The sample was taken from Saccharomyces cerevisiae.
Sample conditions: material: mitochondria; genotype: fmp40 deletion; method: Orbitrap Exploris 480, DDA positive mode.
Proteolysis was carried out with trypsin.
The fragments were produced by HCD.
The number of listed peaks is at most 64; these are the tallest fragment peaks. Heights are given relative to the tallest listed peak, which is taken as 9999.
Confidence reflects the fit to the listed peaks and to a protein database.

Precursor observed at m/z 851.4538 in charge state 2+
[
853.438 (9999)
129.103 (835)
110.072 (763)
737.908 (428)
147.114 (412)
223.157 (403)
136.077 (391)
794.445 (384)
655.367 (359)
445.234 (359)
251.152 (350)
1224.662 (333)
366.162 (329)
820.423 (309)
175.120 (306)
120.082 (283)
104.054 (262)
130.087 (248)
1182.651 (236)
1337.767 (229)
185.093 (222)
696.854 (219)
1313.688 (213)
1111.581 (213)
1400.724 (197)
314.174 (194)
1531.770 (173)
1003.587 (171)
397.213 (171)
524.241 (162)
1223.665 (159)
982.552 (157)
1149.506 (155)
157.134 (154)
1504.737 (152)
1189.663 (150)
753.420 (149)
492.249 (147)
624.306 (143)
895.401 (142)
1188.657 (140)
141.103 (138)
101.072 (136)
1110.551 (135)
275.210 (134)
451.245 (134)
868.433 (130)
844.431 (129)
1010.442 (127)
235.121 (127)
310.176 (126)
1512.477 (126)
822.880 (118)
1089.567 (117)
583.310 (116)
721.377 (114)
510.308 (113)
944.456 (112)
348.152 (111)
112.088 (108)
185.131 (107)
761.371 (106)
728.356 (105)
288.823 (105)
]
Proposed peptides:
1) MPHLIELDGLSVSYK: confident
Mods: none | Precursor mass error: +7.2 ppm | Share of listed intensity explained: 20% | Bond coverage: 10 of 14 | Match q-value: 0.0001 | Protein match: Uncharacterized ABC transporter ATP-binding protein YDR061W (YDR061W, Q12298) | Location: 303-317 | Species: Saccharomyces cerevisiae | Observed mass: 1700.893 Da | Residues the ladder does not order: M1-H3, G9-L10, S11-V12
Matched peaks: 104.054 (imm M) | 110.072 (imm H) | 129.103 (y1-H2O) | 130.087 (y1-NH3) | 136.077 (imm Y) | 147.114 (y1) | 310.176 (y2) | 348.152 (b3-H2O) | 366.162 (b3) | 397.213 (y3) | 583.310 (y5) | 696.854 (b13^2+) | 721.377 (b6) | 753.420 (y7) | 868.433 (y8) | 1110.551 (y10) | 1223.665 (y11)